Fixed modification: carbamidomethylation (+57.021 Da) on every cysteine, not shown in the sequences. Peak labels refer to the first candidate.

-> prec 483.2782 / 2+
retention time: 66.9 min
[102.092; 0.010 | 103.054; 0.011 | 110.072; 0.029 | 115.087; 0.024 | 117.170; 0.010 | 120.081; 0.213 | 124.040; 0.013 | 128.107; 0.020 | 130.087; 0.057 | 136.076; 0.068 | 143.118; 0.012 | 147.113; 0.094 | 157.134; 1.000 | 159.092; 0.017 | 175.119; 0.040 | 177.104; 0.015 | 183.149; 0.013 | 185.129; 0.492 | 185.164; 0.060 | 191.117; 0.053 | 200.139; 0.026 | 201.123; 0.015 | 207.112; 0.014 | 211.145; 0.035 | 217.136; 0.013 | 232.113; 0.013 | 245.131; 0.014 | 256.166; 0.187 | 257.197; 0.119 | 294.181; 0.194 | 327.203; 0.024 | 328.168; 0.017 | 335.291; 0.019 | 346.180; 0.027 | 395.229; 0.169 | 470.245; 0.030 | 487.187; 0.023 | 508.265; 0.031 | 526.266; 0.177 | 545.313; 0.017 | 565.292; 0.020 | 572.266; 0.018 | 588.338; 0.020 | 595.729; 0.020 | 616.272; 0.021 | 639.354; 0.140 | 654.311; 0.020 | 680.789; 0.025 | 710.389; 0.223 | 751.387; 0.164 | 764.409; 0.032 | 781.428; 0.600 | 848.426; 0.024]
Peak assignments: 120.081 = imm(F), 130.087 = y1-17, 147.113 = y1, 157.134 = a2, 185.129 = b2, 217.136 = internal IM-28, 245.131 = internal IM, 256.166 = b3, 294.181 = y2, 327.203 = b4, 328.168 = internal IMT-18, 346.180 = internal IMT, 395.229 = y3, 526.266 = y4, 639.354 = y5, 710.389 = y6, 781.428 = y7
Ranking:
* ALAAIMTFK - very high, 99%
Chemical formula: C45H76N10O11S
Precursor error: +0.3 ppm
Share of listed intensity explained: 77%
Source protein: Glutamate dehydrogenase (bb8, Q9VCN3)
Taxon: Drosophila melanogaster
Neutral mass: 964.542 Da
Residues whose order the peaks leave open: A1-L2

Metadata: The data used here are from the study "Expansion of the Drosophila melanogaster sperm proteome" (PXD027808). The sample comes from Drosophila melanogaster. Proteolysis was carried out with trypsin. Acquisition instrument: Q Exactive.